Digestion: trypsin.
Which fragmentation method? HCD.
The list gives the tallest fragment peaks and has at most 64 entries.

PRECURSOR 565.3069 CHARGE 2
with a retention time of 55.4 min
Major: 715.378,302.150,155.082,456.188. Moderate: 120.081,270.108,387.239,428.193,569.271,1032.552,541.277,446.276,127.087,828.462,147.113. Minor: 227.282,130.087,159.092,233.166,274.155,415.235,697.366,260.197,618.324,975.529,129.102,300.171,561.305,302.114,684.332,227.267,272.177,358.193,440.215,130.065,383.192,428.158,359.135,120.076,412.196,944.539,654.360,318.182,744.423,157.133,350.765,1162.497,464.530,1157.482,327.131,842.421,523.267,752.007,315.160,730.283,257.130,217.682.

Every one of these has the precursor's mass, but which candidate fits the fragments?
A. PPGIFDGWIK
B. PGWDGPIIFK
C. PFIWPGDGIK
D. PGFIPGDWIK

D, that is, PGFIPGDWIK.

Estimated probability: 99%
Assignments: {"120.081": "F immonium", "127.087": "a2", "129.102": "y1-H2O", "130.087": "y1-NH3", "147.113": "y1", "155.082": "b2", "159.092": "W immonium", "260.197": "y2", "270.108": "internal PGD", "272.177": "internal WI-CO", "274.155": "a3", "300.171": "internal WI", "302.114": "internal DW", "302.150": "b3", "318.182": "internal GFI", "358.193": "y6++", "359.135": "internal GDW", "383.192": "internal IPGD", "387.239": "a4", "415.235": "b4", "446.276": "y3", "456.188": "internal PGDW", "561.305": "y4", "569.271": "internal PGDWI", "618.324": "y5", "684.332": "b7", "697.366": "y6-H2O", "715.378": "y6", "828.462": "y7", "975.529": "y8", "1032.552": "y9"}